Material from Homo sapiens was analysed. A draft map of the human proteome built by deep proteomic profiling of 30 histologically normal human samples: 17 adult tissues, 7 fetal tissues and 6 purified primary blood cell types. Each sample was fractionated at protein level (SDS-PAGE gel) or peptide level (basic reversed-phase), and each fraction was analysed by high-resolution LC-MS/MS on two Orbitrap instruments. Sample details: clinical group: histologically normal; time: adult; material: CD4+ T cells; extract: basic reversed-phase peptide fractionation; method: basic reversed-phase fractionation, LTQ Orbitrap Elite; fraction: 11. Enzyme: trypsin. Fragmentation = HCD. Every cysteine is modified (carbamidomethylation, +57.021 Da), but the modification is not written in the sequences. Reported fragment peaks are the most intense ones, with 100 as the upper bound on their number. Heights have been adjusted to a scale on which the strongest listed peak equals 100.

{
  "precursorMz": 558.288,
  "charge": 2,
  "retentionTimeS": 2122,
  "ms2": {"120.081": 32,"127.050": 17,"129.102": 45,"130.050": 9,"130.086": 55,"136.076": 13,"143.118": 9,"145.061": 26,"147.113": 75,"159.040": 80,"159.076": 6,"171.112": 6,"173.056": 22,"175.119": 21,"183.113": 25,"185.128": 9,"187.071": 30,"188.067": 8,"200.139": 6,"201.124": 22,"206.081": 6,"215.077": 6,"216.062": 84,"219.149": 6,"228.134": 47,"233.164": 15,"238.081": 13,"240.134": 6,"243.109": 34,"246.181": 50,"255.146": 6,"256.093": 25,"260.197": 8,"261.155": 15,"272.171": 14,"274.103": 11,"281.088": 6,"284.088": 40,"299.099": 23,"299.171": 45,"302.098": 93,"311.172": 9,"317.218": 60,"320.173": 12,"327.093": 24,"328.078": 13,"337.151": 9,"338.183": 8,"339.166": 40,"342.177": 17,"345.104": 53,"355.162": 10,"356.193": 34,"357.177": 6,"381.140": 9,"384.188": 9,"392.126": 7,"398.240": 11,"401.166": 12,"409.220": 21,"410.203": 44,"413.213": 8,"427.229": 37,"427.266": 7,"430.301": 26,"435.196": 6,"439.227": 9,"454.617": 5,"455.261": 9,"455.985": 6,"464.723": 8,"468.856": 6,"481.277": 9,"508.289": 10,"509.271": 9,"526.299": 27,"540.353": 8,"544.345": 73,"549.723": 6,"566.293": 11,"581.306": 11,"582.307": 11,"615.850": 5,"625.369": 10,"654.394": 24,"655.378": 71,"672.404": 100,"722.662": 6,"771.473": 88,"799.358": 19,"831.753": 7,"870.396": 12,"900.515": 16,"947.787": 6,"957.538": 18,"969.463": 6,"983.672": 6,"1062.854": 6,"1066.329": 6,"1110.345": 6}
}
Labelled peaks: y1 (147.113) | y2 (246.181) | y3 (317.218) | y4 (430.301) | y5 (544.345) | y6 (672.404) | y7 (771.473) | y8 (900.515) | y9 (957.538) | b1 (159.040) | b2 (216.062) | b3 (345.104) | b7 (799.358) | b8 (870.396) | b9 (969.463) | y1-18 (129.102) | y1-17 (130.086) | y6-17 (655.378) | b3-18 (327.093) | b3-17 (328.078) | a2 (188.067) | int(AV-28) (143.118) | int(GE-28) (159.076) | int(AV) (171.112) | int(LA) (185.128) | int(GE) (187.071) | int(VQ-28) (200.139) | int(VQ) (228.134) | int(QN) (243.109) | int(NLA) (299.171) | int(EVQ-18) (339.166) | int(VQN) (342.177) | int(QNL) (356.193) | int(EVQ) (357.177) | int(NLAV) (398.240) | int(QNLA) (427.229) | int(VQNL) (455.261)
Ranked matches:
  (+43.01)-N(+0.98)GEVQNLAVK (0.99)
Chemical formula: C46H78N14O18 | Share of listed intensity explained: 60% | Bonds covered: 9 of 9 | Precursor neutral mass: 1114.561 Da | Order not fixed by the main ion series: none